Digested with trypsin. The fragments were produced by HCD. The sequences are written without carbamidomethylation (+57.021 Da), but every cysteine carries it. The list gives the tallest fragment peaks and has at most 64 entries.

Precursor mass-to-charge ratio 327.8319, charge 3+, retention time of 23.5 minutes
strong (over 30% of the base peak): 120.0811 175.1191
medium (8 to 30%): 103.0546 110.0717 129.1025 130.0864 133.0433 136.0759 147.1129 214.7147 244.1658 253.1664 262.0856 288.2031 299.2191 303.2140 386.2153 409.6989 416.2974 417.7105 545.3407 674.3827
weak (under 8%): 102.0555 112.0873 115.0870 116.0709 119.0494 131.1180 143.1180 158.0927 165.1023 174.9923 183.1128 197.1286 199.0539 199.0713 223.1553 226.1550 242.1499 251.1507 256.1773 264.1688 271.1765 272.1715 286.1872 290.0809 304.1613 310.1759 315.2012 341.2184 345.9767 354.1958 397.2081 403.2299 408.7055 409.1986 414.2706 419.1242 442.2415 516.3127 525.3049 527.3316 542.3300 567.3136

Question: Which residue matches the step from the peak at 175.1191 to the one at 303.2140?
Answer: With a residue mass of 128.0950, lysine (K) matches the gap of 128.0949.

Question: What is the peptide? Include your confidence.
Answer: {"FCEEIKR": "very high"}

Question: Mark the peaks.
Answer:
- 102.0555: imm(E)
- 112.0873: imm(R-NH3)
- 120.0811: imm(F)
- 133.0433: imm(C(cam))
- 158.0927: y1-NH3
- 175.1191: y1
- 264.1688: y4-H2O(2+)
- 286.1872: y2-NH3
- 303.2140: y2
- 408.7055: y6-H2O(2+)
- 409.1986: y6-NH3(2+)
- 416.2974: y3
- 417.7105: y6(2+)
- 419.1242: int CEE
- 527.3316: y4-H2O
- 545.3407: y4
- 674.3827: y5

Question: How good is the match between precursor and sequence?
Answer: The m/z should be 327.8323 in theory, so the error is -1.1 ppm.

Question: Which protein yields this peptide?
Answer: Protein C-mannosyl-transferase DPY19L3 (DPY19L3, Q6ZPD9, Homo sapiens), residues 683 to 689.

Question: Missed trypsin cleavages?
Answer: The sequence shows 1: after K6.